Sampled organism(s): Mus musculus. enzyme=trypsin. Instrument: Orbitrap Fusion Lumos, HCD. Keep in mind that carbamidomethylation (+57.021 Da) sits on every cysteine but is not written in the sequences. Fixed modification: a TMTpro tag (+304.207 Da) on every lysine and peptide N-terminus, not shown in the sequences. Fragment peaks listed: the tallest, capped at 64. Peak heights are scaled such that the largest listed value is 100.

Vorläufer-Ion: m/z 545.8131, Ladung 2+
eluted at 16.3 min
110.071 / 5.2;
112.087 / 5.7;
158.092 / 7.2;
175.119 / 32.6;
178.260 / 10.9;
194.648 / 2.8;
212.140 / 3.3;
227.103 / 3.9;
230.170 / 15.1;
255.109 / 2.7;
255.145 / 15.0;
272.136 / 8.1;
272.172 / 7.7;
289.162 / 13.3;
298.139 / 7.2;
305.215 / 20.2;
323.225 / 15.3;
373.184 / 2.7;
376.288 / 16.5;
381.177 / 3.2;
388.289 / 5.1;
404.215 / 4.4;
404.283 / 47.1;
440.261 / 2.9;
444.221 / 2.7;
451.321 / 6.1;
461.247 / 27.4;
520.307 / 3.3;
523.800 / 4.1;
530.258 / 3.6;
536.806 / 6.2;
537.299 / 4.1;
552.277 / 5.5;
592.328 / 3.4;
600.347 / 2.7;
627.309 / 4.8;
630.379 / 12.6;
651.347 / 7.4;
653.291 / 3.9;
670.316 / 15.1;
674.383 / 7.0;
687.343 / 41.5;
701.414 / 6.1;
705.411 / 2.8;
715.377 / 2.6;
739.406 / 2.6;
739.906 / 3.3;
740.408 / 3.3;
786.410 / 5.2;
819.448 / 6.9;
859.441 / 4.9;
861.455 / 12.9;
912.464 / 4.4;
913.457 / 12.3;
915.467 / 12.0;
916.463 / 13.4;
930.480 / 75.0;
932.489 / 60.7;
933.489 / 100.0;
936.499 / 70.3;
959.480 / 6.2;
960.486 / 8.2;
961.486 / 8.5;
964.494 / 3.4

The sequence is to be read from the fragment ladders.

The neutral mass calculated from the precursor m/z 545.8131 and charge 2+ is 1089.612 Da.

Start at 19.018 (water plus a proton) and follow the y series from the C-terminus:
y1 175.119: +156.101 = R
y2 289.162: +114.043 = N
y4 461.247: +172.085 = tentatively A + T, order unknown
y6 687.343: +226.096 = tentatively E + P, order unknown
What is left from the last y ion to MH+: 403.28 = V with the terminal +304.21

b ladder from the N-terminus, baseline proton = 1.007:
b1 404.283: +403.276 = V with the terminal +304.21
b3 630.379: +226.096 = tentatively E + P, order unknown
b4 701.414: +71.035 = A
From the last b ion up to MH+ less water: 371.19 = a gap, left open

Joining the ladders at b 701.414 and y 289.162: 101.05 = T

Sequence with mass gaps: V<gap 226.096>ATNR.

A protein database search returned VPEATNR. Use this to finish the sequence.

PE accounts for the 226.096 gap (calc. 226.095).
Its calculated mass is 1089.610 Da, and the precursor gives 1089.612.

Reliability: 95%
Peak assignments:
175.119	y1
289.162	y2
461.247	y4
687.343	y6
404.283	b1
630.379	b3
701.414	b4
158.092	y1-NH3
272.136	y2-NH3
373.184	y3-NH3
444.221	y4-NH3
670.316	y6-NH3
376.288	a1
536.806	precursor-H2O++
537.299	precursor-NH3++
298.139	internal PEA
112.087	imm R-NH3
305.215	cleaved tag